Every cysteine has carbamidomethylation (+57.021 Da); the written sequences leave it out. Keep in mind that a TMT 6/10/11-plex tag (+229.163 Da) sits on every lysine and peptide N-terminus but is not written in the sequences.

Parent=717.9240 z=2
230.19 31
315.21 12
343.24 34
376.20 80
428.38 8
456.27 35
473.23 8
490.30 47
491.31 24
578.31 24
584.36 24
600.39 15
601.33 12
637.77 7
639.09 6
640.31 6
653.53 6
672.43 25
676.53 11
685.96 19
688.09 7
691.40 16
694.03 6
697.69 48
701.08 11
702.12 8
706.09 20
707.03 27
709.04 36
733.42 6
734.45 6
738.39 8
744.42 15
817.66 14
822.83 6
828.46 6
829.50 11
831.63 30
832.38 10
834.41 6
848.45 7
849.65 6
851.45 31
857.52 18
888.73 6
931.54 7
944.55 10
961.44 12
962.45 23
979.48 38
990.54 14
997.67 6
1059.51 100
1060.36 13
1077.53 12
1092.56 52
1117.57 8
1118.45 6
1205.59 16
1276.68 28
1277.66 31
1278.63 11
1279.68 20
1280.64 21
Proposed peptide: LIQCLSDK
P(correct): 0.99
Other possibilities: none
Modifications: only the fixed ones
Mass error: +1.2 ppm
Cleavages seen: 7 of 7
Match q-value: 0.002
Precursor neutral mass: 1433.833 Da
Order taken from the database: none
Fragment assignments:
230.19 31 [?]
315.21 12 [a1]
343.24 34 [b1]
376.20 80 [y1]
428.38 8 [a2]
456.27 35 [b2]
473.23 8 [y2-H2O]
490.30 47 [y6++]
491.31 24 [y2]
578.31 24 [y3]
584.36 24 [b3]
600.39 15 [?]
601.33 12 [?]
637.77 7 [?]
639.09 6 [?]
640.31 6 [?]
653.53 6 [?]
672.43 25 [?]
676.53 11 [?]
685.96 19 [?]
688.09 7 [?]
691.40 16 [y4]
694.03 6 [?]
697.69 48 [?]
701.08 11 [?]
702.12 8 [?]
706.09 20 [?]
707.03 27 [?]
709.04 36 [parent-H2O++]
733.42 6 [?]
734.45 6 [?]
738.39 8 [?]
744.42 15 [b4]
817.66 14 [?]
822.83 6 [?]
828.46 6 [?]
829.50 11 [a5]
831.63 30 [?]
832.38 10 [?]
834.41 6 [y5-NH3]
848.45 7 [?]
849.65 6 [?]
851.45 31 [y5]
857.52 18 [b5]
888.73 6 [?]
931.54 7 [?]
944.55 10 [b6]
961.44 12 [y6-H2O]
962.45 23 [y6-NH3]
979.48 38 [y6]
990.54 14 [?]
997.67 6 [?]
1059.51 100 [b7]
1060.36 13 [b7 isotope]
1077.53 12 [?]
1092.56 52 [y7]
1117.57 8 [?]
1118.45 6 [?]
1205.59 16 [?]
1276.68 28 [?]
1277.66 31 [?]
1278.63 11 [?]
1279.68 20 [?]
1280.64 21 [?]

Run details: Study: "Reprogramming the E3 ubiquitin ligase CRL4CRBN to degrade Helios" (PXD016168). Sample source (organism): Homo sapiens. Sample conditions: run type: fraction series; strain: Jurkat; material: cells; health: T-cell acute lymphoblastic leukemia cell line; time: 4 hours; tmt channels: vehicle (DMSO) x3, ALV1 1 µM, ALV2 1 µM; fraction: 6. The proteins were cleaved with trypsin. Spectra from Orbitrap Fusion Lumos, fragmentation method CID. Low-resolution MS/MS; allow 0.5 m/z on fragment masses.